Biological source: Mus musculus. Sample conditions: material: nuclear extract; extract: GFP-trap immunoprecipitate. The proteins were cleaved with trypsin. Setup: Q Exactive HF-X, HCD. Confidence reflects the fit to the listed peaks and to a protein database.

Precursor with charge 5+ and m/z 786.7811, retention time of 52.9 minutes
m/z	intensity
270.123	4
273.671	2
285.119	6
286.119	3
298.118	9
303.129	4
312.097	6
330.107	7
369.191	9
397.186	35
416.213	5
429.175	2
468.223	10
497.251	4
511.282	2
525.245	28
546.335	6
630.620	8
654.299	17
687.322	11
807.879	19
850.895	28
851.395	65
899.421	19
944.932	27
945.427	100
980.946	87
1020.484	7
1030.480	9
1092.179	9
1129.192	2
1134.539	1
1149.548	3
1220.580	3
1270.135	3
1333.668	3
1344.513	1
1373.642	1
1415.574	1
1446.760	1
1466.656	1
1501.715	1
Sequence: SGSALLQSQSSTEDPKDEPTELKQDSEDLATHSSALK [uncertain]
Peak labels:
b4-H2O 285.119
b4 303.129
b5 416.213
b6-H2O 511.282
y13(2+) 687.322
y31(3+) 1134.539
y23(2+) 1270.135
y13 1373.642
y14 1501.715